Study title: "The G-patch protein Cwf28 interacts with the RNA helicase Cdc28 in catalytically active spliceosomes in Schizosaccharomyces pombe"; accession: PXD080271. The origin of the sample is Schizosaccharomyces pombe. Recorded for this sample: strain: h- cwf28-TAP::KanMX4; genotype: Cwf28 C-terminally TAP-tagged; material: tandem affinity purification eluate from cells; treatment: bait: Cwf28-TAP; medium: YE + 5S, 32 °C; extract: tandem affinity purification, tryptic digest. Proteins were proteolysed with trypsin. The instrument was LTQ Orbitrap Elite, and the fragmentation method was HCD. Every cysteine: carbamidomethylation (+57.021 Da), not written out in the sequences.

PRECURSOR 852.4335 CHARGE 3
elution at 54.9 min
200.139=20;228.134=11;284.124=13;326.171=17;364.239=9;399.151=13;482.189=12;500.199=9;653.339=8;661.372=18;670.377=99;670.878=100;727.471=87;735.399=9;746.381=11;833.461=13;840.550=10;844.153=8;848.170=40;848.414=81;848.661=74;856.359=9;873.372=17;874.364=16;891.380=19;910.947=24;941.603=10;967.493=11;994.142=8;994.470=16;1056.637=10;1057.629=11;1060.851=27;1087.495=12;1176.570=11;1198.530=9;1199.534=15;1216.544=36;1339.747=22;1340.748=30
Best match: AGSTANSNSTPVEPGEDTIPTAIVVK
Confidence in the match: 90%
Modifications: none
Molecular formula: C108H179N29O42
Explained intensity: 55%
Bonds covered: 7 of 25
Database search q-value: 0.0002
Residues whose order the peaks leave open: A1-T10, P11-V12, P14-E16, P20-K26
Annotated peaks:
284.124 internal EPG
326.171 internal PVE
364.239 y7++
399.151 internal PGED
500.199 internal PGEDT
661.372 y13-H2O++
670.377 y13++
670.878 y13++ iso1
727.471 y7
840.550 y8
873.372 b10-H2O
891.380 b10
941.603 y9
1056.637 y10
1087.495 b12
1198.530 b13-H2O
1216.544 b13
1339.747 y13
1340.748 y13 iso1